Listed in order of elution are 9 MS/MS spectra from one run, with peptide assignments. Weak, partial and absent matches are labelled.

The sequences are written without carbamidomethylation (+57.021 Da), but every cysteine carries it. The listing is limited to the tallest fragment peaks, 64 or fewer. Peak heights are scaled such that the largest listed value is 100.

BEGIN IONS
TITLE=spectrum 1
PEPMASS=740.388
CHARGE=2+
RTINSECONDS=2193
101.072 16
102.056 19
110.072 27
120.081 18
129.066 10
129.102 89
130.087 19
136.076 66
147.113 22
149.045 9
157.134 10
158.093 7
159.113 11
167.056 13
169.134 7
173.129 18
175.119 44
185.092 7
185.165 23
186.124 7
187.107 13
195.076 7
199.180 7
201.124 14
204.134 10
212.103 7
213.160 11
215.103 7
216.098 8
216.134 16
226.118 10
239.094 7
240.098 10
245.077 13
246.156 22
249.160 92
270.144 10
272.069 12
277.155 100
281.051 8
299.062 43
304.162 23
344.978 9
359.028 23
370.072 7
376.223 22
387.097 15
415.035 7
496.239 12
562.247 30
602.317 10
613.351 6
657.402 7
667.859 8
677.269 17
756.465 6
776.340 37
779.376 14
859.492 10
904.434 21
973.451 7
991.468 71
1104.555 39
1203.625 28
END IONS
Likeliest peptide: YIVISKVDEEER (almost certain)
Calculated monoisotopic mass: 1478.7617 Da
Protein: Poly(A)-specific ribonuclease PARN (PARN, O95453)
Organism: Homo sapiens
Residues whose order the peaks leave open: Y1-I2
Ions assigned:
- y1, 175.119
- y2, 304.162
- y4, 562.247
- y5, 677.269
- y6, 776.340
- y7, 904.434
- y8, 991.468
- y8^2, 496.239
- y9, 1104.555
- y10, 1203.625
- y10^2, 602.317
- b2, 277.155
- b3, 376.223
- y1-NH3, 158.093
- y8-H2O, 973.451
- a2, 249.160
- int(IS-CO), 173.129
- int(IV-CO), 185.165
- int(VD-CO), 187.107
- int(IS), 201.124
- int(IV), 213.160
- int(VD), 215.103
- int(SK), 216.134
- int(DE), 245.077
- E immonium, 102.056
- Y immonium, 136.076

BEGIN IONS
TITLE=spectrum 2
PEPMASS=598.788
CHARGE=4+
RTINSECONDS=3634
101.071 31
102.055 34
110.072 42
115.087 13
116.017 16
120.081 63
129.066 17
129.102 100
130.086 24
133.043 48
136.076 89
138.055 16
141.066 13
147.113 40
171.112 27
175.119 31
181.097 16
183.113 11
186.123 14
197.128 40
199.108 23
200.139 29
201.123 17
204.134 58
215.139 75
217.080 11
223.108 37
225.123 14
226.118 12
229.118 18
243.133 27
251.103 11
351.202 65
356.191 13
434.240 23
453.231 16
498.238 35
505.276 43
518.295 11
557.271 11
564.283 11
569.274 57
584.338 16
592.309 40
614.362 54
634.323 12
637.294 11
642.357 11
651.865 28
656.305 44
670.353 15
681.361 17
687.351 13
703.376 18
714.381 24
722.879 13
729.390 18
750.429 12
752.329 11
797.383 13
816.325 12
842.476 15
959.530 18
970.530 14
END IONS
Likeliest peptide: ELLDLHKQPTSEANCSAM[Oxidation]FGK (highly likely)
Calculated monoisotopic mass: 2391.1199 Da
Protein: Sister chromatid cohesion protein PDS5 homolog A (PDS5A, Q29RF7)
Organism: Homo sapiens
Residues whose order the peaks leave open: E1-L2, L3-C15
Ions assigned:
- y1, 147.113
- y2, 204.134
- y3, 351.202
- y4, 498.238
- y5, 569.274
- y6, 656.305
- b2, 243.133
- y1-H2O, 129.102
- y1-NH3, 130.086
- y2-H2O, 186.123
- y4-CH4SO, 434.240
- y5-CH4SO, 505.276
- y6-CH4SO, 592.309
- b2-H2O, 225.123
- b4-H2O, 453.231
- b6-H2O, 703.376
- b8-H2O, 959.530
- b12-H2O^2, 687.351
- b13-H2O^2, 722.879
- a1, 102.055
- a2, 215.139
- Q immonium, 101.071
- H immonium, 110.072
- F immonium, 120.081
- C(cam) immonium, 133.043

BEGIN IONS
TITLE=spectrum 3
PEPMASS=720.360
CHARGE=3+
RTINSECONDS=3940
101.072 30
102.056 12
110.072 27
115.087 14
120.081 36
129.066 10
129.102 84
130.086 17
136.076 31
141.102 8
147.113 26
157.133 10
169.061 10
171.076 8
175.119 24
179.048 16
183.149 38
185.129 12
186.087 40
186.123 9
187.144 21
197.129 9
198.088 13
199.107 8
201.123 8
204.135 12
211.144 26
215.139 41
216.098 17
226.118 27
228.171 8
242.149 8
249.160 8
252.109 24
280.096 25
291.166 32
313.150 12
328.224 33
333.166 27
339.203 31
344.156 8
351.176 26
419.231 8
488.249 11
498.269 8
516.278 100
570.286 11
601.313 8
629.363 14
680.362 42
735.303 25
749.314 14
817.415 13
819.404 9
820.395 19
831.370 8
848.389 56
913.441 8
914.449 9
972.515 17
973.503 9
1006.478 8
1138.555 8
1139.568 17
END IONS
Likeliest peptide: HNVPDDGLPLQ[Deamidated]SQQLPQSGK (about even) or HNVPDDGLPLQSQ[Deamidated]QLPQSGK (less likely) or HNVPDDGLPLQSQQ[Deamidated]LPQSGK (less likely) or HNVPDDGLPLQSQQLPQSGK with an M+1 precursor (less likely)
Protein: Tuftelin-interacting protein 11 (TFIP11, Q9UBB9)
Organism: Homo sapiens
Ions assigned for the leading candidate:
- y1, 147.113
- y2, 204.135
- y3, 291.166
- y5, 516.278
- y6, 629.363
- y9, 972.515
- b2, 252.109
- b3, 351.176
- b7, 735.303
- b8, 848.389
- y1-H2O, 129.102
- y1-NH3, 130.086
- y2-H2O, 186.123
- y5-H2O, 498.269
- b3-H2O, 333.166
- b8-NH3, 831.370
- a8, 820.395
- int(PQS), 313.150
- int(QLP), 339.203
- int(SQQ), 344.156
- Q immonium, 101.072
- H immonium, 110.072

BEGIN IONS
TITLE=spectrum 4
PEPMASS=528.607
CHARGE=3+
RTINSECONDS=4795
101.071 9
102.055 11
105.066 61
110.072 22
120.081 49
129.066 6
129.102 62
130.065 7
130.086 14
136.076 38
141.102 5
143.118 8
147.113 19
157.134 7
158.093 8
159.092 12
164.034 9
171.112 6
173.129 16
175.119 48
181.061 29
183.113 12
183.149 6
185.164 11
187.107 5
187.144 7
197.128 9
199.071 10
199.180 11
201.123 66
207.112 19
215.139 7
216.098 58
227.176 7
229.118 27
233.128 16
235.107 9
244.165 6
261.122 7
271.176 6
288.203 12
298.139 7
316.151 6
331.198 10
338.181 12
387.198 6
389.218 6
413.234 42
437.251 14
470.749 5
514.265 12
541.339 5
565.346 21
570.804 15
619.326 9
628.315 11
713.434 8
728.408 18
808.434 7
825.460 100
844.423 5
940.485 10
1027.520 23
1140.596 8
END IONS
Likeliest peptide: SQLDISDPYKVYR (almost certain)
Calculated monoisotopic mass: 1582.7991 Da
Protein: Interferon regulatory factor 4 (IRF4, Q15306)
Organism: Homo sapiens
Residues whose order the peaks leave open: S1-Q2
Ions assigned:
- y1, 175.119
- y2, 338.181
- y3, 437.251
- y4, 565.346
- y5, 728.408
- y6, 825.460
- y6^2, 413.234
- y7, 940.485
- y7^2, 470.749
- y8, 1027.520
- y8^2, 514.265
- y9, 1140.596
- y9^2, 570.804
- y10^2, 628.315
- b2, 216.098
- y1-NH3, 158.093
- y6-NH3, 808.434
- b2-NH3, 199.071
- int(IS-CO), 173.129
- int(IS-H2O), 183.113
- int(IS), 201.123
- int(LD), 229.118
- int(PY-CO), 233.128
- int(PY), 261.122
- int(DIS-H2O), 298.139
- int(DIS), 316.151
- int(PYK), 389.218
- Q immonium, 101.071
- Y immonium, 136.076

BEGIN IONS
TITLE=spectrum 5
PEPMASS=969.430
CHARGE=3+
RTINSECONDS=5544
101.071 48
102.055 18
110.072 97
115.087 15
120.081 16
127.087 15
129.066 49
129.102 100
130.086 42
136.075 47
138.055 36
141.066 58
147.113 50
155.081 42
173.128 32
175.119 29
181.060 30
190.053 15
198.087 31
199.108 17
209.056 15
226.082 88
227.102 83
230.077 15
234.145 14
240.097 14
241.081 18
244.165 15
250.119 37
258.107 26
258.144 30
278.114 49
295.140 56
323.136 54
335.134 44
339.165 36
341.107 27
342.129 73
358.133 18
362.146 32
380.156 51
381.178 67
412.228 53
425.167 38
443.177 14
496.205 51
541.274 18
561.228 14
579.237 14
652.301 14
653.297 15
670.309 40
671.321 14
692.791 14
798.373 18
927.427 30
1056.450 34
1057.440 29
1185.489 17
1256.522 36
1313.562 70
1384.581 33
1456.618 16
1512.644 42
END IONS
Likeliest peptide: [Acetyl]-EGPGPEDTVQDNLGAAGAEEEQEEHQK (highly likely)
Calculated monoisotopic mass: 2905.2486 Da
Protein: Lymphocyte-specific protein 1 (LSP1, P33241)
Organism: Homo sapiens
Residues whose order the peaks leave open: E1-L13, G14-A15, H25-Q26
Ions assigned:
- y1, 147.113
- y3, 412.228
- y4, 541.274
- y5, 670.309
- y6, 798.373
- y7, 927.427
- y8, 1056.450
- y9, 1185.489
- y10, 1256.522
- y11, 1313.562
- y12, 1384.581
- y12^2, 692.791
- y14, 1512.644
- y1-H2O, 129.102
- y1-NH3, 130.086
- y2-NH3, 258.144
- y5-H2O, 652.301
- y5-NH3, 653.297
- int(GAE-H2O), 240.097
- int(GAE), 258.107
- int(PED), 342.129
- int(QDN), 358.133
- int(PEDT), 443.177
- Q immonium, 101.071
- E immonium, 102.055
- H immonium, 110.072

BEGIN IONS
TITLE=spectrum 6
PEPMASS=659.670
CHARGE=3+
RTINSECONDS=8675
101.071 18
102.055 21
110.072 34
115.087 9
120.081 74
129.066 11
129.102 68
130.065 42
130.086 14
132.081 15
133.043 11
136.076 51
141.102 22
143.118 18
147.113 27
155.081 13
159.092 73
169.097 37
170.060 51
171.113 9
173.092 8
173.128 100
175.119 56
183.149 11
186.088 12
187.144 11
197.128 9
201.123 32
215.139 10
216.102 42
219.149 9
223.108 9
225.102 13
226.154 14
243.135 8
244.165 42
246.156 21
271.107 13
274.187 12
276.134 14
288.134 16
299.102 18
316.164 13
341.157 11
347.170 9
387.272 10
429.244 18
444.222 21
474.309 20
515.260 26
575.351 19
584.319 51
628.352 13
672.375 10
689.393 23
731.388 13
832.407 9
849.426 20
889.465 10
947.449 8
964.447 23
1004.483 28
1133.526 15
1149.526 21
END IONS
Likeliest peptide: SIPAFQALGQDCNTSLVR (almost certain)
Calculated monoisotopic mass: 1975.9786 Da
Protein: Nuclear receptor subfamily 2 group C member 2 (NR2C2, P49116)
Organism: Homo sapiens
Residues whose order the peaks leave open: S1-I2, P3-L8, G9-Q10, T14-S15
Ions assigned:
- y1, 175.119
- y2, 274.187
- y3, 387.272
- y5, 575.351
- y6, 689.393
- y7, 849.426
- y8, 964.447
- y10, 1149.526
- b2, 201.123
- y7-NH3, 832.407
- a2, 173.128
- int(PAF), 316.164
- int(AFQ), 347.170
- int(PAFQ), 444.222
- int(PAFQA), 515.260
- Q immonium, 101.071
- F immonium, 120.081
- C(cam) immonium, 133.043

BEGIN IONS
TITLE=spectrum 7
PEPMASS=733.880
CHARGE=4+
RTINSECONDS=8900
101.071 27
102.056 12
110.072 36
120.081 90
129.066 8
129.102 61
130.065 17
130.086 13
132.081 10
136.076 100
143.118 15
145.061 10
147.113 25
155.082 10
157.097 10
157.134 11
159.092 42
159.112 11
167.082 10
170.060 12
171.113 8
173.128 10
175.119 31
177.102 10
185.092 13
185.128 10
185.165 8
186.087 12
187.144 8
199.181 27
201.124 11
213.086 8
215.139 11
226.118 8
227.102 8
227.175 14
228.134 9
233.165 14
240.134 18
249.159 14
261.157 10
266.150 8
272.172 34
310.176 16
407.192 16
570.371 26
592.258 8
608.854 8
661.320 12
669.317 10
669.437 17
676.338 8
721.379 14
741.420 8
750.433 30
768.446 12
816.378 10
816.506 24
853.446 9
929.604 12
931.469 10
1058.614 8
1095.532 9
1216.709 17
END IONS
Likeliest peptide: YGGPPPDSVYSGQQPSVGTEIFVGKIPR (highly likely)
Calculated monoisotopic mass: 2931.4767 Da
Protein: Heterogeneous nuclear ribonucleoprotein Q (SYNCRIP, O60506)
Organism: Homo sapiens
Residues whose order the peaks leave open: Y1-P4, P5-S8, V9-Q14, P15-V17, G18-E20, G24-I26
Ions assigned:
- y1, 175.119
- y2, 272.172
- y5, 570.371
- y6, 669.437
- y7, 816.506
- y8, 929.604
- y11, 1216.709
- y11^2, 608.854
- y14^2, 750.433
- y20^3, 721.379
- y24^3, 853.446
- y14-H2O^2, 741.420
- int(PPPD), 407.192
- Q immonium, 101.071
- E immonium, 102.056
- F immonium, 120.081
- Y immonium, 136.076

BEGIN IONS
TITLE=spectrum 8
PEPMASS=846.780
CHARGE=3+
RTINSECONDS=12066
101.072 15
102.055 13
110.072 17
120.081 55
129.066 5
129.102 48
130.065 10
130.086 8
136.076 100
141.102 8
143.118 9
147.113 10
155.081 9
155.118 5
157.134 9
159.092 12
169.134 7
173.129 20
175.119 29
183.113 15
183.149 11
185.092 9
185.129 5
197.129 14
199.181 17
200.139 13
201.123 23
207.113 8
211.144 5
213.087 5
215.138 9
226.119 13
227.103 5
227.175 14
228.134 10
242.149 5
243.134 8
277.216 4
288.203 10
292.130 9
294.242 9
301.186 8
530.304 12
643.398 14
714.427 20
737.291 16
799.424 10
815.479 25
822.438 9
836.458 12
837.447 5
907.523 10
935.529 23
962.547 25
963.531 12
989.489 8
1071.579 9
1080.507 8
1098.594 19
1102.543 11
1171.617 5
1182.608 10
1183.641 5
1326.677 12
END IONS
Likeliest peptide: VPPRIDSGLYLGSGYFTAIQNLR with an M+1 precursor (highly likely)
Calculated monoisotopic mass: 2536.3438 Da
Protein: Lactotransferrin (LTF, P02788)
Organism: Homo sapiens
Residues whose order the peaks leave open: V1-P2, P3-G8, G12-S13, G14-Y15, Q20-N21
Ions assigned:
- y1, 175.119
- y2, 288.203
- y4, 530.304
- y5, 643.398
- y6, 714.427
- y7, 815.479
- y8, 962.547
- y10, 1182.608
- y12, 1326.677
- b2, 197.129
- b8, 822.438
- b9, 935.529
- b10, 1098.594
- a2, 169.134
- int(AI-CO), 157.134
- int(AI), 185.129
- int(NL-CO), 200.139
- int(NL), 228.134
- int(IQ), 242.149
- Q immonium, 101.072
- F immonium, 120.081
- Y immonium, 136.076

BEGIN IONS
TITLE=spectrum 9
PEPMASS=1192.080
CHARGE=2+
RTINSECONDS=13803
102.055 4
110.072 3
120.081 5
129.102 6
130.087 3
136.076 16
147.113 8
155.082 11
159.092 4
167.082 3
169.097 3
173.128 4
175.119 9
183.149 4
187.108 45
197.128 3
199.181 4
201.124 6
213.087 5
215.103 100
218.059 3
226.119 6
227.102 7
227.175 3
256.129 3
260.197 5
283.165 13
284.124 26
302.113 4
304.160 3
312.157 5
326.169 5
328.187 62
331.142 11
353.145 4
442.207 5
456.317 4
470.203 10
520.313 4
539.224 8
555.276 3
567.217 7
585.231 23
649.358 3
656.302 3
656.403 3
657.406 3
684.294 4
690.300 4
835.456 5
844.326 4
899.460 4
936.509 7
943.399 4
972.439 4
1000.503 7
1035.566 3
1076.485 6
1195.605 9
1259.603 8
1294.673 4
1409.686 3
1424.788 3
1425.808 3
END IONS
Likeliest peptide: DVLLPGEWDVCVTSYEM[Oxidation]LIK (highly likely)
Calculated monoisotopic mass: 2382.1487 Da
Protein: SWI/SNF-related matrix-associated actin-dependent regulator of chromatin subfamily A member 5 (SMARCA5, O60264)
Organism: Homo sapiens
Residues whose order the peaks leave open: D1-V2, L4-V10, C11-V12, S14-Y15, M17-L18
Ions assigned:
- y1, 147.113
- y2, 260.197
- y4, 520.313
- y5, 649.358
- y7, 899.460
- y8, 1000.503
- y10, 1259.603
- b2, 215.103
- b3, 328.187
- y1-H2O, 129.102
- y1-NH3, 130.087
- y4-CH4SO, 456.317
- y7-CH4SO, 835.456
- y8-CH4SO, 936.509
- y9-CH4SO, 1035.566
- y10-CH4SO, 1195.605
- y11-CH4SO, 1294.673
- a2, 187.108
- int(PG), 155.082
- int(VT-CO), 173.128
- int(LL-CO), 199.181
- int(VT), 201.124
- int(LL), 227.175
- int(PGE), 284.124
- int(WD), 302.113
- int(PGEW), 470.203
- int(PGEWD), 585.231
- int(PGEWDV), 684.294
- E immonium, 102.055
- Y immonium, 136.076
- W immonium, 159.092

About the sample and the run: The sample originates from Homo sapiens. Experimental condition: material: peripheral blood mononuclear cells; treatment: inflammatory stimulation plus dexamethasone; extract: nuclear proteins; method: Q Exactive LC-MS/MS. Cleavage enzyme: trypsin. Ions fragmented via HCD.